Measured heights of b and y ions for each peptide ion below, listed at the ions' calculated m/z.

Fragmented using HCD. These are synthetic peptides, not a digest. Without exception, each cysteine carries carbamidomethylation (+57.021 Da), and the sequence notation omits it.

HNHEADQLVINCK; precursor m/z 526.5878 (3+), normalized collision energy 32
147.113;5 <y1>,
195.088;5 <b3^2+>,
252.109;12 <b2>,
259.609;34 <b4^2+>,
295.128;25 <b5^2+>,
307.143;39 <y2>,
317.173;2 <y5^2+>,
352.641;58 <b6^2+>,
389.168;11 <b3>,
416.670;100 <b7^2+>,
421.186;53 <y3>,
473.212;28 <b8^2+>,
518.211;9 <b4>,
522.747;3 <b9^2+>,
534.270;75 <y4>,
589.248;8 <b5>,
633.339;71 <y5>,
704.275;32 <b6>,
746.423;25 <y6>,
832.333;39 <b7>,
874.482;2 <y7>,
945.417;11 <b8>,
989.508;4 <y8>,
1044.486;2 <b9>

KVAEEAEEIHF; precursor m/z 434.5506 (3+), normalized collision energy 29
166.086;48 <y1>,
228.171;7 <b2>,
273.140;3 <y4^2+>,
279.150;3 <b5^2+>,
299.208;14 <b3>,
303.145;94 <y2>,
314.669;2 <b6^2+>,
373.179;4 <y6^2+>,
416.229;45 <y3>,
428.250;57 <b4>,
545.272;63 <y4>,
557.293;100 <b5>,
587.275;2 <y10^2+>,
628.330;44 <b6>,
674.314;72 <y5>,
745.352;25 <y6>,
757.373;7 <b7>

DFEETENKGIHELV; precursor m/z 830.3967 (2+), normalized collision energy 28
118.086;4 <y1>,
231.170;4 <y2>,
263.103;26 <b2>,
360.213;2 <y3>,
392.145;20 <b3>,
497.272;20 <y4>,
521.188;8 <b4>,
570.306;4 <y10^2+>,
610.356;1 <y5>,
622.235;4 <b5>,
634.828;6 <y11^2+>,
650.794;47 <b11^2+>,
667.377;9 <y6>,
699.349;12 <y12^2+>,
715.315;100 <b12^2+>,
751.278;3 <b6>,
771.857;46 <b13^2+>,
772.883;6 <y13^2+>,
795.472;6 <y7>,
865.321;1 <b7>,
909.515;10 <y8>,
993.416;1 <b8>,
1038.558;9 <y9>,
1050.438;5 <b9>,
1139.605;12 <y10>,
1163.521;17 <b10>,
1268.648;6 <y11>,
1300.580;4 <b11>,
1397.691;2 <y12>,
1429.623;1 <b12>

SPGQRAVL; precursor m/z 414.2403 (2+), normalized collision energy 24
132.102;16 <y1>,
185.092;17 <b2>,
231.170;4 <y2>,
242.114;3 <b3>,
263.640;1 <b5^2+>,
299.159;12 <b6^2+>,
302.207;1 <y3>,
322.198;3 <y6^2+>,
348.693;50 <b7^2+>,
370.172;2 <b4>,
370.724;100 <y7^2+>,
458.309;5 <y4>,
526.273;2 <b5>,
586.367;9 <y5>,
597.310;12 <b6>,
643.389;60 <y6>,
696.379;22 <b7>,
740.441;5 <y7>

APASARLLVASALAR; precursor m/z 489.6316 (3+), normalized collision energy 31
169.097;15 <b2>,
175.119;4 <y1>,
180.124;1 <y3^2+>,
215.642;1 <y4^2+>,
240.134;3 <b3>,
246.156;2 <y2>,
259.158;1 <y5^2+>,
277.656;1 <b6^2+>,
294.677;1 <y6^2+>,
327.166;1 <b4>,
334.198;2 <b7^2+>,
344.211;1 <y7^2+>,
359.240;6 <y3>,
390.740;6 <b8^2+>,
430.277;7 <y4>,
440.274;7 <b9^2+>,
475.793;1 <b10^2+>,
517.309;16 <y5>,
519.309;1 <b11^2+>,
535.346;1 <y10^2+>,
554.305;1 <b6>,
570.864;5 <y11^2+>,
588.346;21 <y6>,
614.380;42 <y12^2+>,
649.899;100 <y13^2+>,
667.389;2 <b7>,
687.415;8 <y7>,
698.425;21 <y14^2+>,
780.473;4 <b8>,
800.499;1 <y8>,
879.541;3 <b9>,
913.583;1 <y9>,
950.578;1 <b10>,
1037.610;1 <b11>